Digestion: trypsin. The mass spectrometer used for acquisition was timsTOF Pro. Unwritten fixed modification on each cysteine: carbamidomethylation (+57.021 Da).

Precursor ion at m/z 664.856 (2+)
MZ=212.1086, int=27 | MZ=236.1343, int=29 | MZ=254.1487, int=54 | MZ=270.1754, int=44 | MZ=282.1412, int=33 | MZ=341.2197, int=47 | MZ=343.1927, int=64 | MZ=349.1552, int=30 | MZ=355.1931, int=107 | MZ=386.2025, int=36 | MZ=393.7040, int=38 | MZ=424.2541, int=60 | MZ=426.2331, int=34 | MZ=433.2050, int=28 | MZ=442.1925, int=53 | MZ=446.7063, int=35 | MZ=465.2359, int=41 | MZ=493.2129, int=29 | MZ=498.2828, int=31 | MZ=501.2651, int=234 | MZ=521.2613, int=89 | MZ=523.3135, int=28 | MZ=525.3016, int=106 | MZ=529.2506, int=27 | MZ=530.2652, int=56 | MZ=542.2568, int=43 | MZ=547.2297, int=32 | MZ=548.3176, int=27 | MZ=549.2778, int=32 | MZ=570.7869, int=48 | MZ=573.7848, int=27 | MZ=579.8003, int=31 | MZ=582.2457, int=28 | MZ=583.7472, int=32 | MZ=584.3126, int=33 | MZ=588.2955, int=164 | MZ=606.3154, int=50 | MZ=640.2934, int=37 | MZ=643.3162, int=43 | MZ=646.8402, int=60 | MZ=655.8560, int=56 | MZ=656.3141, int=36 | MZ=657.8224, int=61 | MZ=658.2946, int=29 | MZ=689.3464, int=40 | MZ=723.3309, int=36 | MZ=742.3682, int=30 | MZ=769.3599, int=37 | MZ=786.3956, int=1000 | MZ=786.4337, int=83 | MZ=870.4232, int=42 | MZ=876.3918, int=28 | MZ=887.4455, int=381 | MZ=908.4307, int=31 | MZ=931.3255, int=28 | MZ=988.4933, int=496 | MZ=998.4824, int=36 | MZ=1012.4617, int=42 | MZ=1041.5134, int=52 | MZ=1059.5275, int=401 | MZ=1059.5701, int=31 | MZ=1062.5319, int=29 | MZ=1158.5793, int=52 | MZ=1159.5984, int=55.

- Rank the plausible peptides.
  VAVATTPTSPEQK [very strong]

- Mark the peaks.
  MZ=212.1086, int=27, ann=unassigned | MZ=236.1343, int=29, ann=unassigned | MZ=254.1487, int=54, ann=unassigned | MZ=270.1754, int=44, ann=unassigned | MZ=282.1412, int=33, ann=unassigned | MZ=341.2197, int=47, ann=b(4) | MZ=343.1927, int=64, ann=unassigned | MZ=349.1552, int=30, ann=unassigned | MZ=355.1931, int=107, ann=unassigned | MZ=386.2025, int=36, ann=y(3)-H2O | MZ=393.7040, int=38, ann=y(7)++ | MZ=424.2541, int=60, ann=b(5)-H2O | MZ=426.2331, int=34, ann=unassigned | MZ=433.2050, int=28, ann=unassigned | MZ=442.1925, int=53, ann=int SPEQ | MZ=446.7063, int=35, ann=unassigned | MZ=465.2359, int=41, ann=unassigned | MZ=493.2129, int=29, ann=unassigned | MZ=498.2828, int=31, ann=unassigned | MZ=501.2651, int=234, ann=y(4) | MZ=521.2613, int=89, ann=y(10)-H2O++ | MZ=523.3135, int=28, ann=unassigned | MZ=525.3016, int=106, ann=b(6)-H2O | MZ=529.2506, int=27, ann=unassigned | MZ=530.2652, int=56, ann=y(10)++ | MZ=542.2568, int=43, ann=unassigned | MZ=547.2297, int=32, ann=unassigned | MZ=548.3176, int=27, ann=unassigned | MZ=549.2778, int=32, ann=unassigned | MZ=570.7869, int=48, ann=unassigned | MZ=573.7848, int=27, ann=unassigned | MZ=579.8003, int=31, ann=y(11)++ | MZ=582.2457, int=28, ann=unassigned | MZ=583.7472, int=32, ann=unassigned | MZ=584.3126, int=33, ann=unassigned | MZ=588.2955, int=164, ann=y(5) | MZ=606.3154, int=50, ann=y(12)-H2O++ | MZ=640.2934, int=37, ann=int PTSPEQ | MZ=643.3162, int=43, ann=unassigned | MZ=646.8402, int=60, ann=unassigned | MZ=655.8560, int=56, ann=p-H2O++ | MZ=656.3141, int=36, ann=unassigned | MZ=657.8224, int=61, ann=unassigned | MZ=658.2946, int=29, ann=unassigned | MZ=689.3464, int=40, ann=y(6) | MZ=723.3309, int=36, ann=unassigned | MZ=742.3682, int=30, ann=unassigned | MZ=769.3599, int=37, ann=y(7)-NH3 | MZ=786.3956, int=1000, ann=y(7) | MZ=786.4337, int=83, ann=unassigned | MZ=870.4232, int=42, ann=y(8)-NH3 | MZ=876.3918, int=28, ann=unassigned | MZ=887.4455, int=381, ann=y(8) | MZ=908.4307, int=31, ann=unassigned | MZ=931.3255, int=28, ann=unassigned | MZ=988.4933, int=496, ann=y(9) | MZ=998.4824, int=36, ann=unassigned | MZ=1012.4617, int=42, ann=unassigned | MZ=1041.5134, int=52, ann=y(10)-H2O | MZ=1059.5275, int=401, ann=y(10) | MZ=1059.5701, int=31, ann=unassigned | MZ=1062.5319, int=29, ann=unassigned | MZ=1158.5793, int=52, ann=y(11) | MZ=1159.5984, int=55, ann=unassigned.